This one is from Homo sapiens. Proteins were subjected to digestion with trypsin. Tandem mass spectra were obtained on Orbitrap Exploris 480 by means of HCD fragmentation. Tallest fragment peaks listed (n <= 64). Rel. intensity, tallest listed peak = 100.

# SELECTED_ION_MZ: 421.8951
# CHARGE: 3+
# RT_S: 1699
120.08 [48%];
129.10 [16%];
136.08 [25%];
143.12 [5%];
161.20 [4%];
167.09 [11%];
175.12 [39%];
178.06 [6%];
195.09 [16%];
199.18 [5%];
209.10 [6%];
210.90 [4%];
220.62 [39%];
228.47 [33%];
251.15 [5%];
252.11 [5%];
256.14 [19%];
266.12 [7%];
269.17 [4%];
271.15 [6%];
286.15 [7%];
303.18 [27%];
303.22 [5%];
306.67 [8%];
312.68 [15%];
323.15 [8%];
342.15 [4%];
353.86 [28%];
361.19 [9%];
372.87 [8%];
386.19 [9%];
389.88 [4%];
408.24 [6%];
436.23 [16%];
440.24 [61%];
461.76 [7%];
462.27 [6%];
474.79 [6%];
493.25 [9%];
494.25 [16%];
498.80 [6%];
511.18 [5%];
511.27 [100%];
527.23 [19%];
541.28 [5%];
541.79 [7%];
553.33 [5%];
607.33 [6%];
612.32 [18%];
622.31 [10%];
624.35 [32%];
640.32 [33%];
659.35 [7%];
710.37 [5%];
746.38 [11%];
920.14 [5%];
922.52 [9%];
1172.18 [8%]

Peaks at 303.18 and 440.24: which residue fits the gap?
It works out to 137.06, which fits histidine (H) (residue mass 137.06).

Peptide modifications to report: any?
No reportable modification.

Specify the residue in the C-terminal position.
R, that is, arginine.

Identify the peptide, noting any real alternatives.
FGHGAGLLAHQR (confident)

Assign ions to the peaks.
{"120.08": "Imm-F", "167.09": "internal GH-CO", "175.12": "y1", "195.09": "internal GH", "209.10": "internal AH", "220.62": "y3²⁺", "252.11": "internal GHG", "256.14": "y4²⁺", "266.12": "internal HQ", "286.15": "y2-NH3", "303.18": "y2", "312.68": "y5²⁺", "323.15": "internal GHGA", "342.15": "b3", "353.86": "y10³⁺", "372.87": "y11³⁺", "440.24": "y3", "461.76": "y9²⁺", "494.25": "y4-NH3", "511.27": "y4", "527.23": "b6", "607.33": "y5-NH3", "612.32": "a7", "622.31": "b7-H2O", "624.35": "y5", "640.32": "b7", "922.52": "y9"}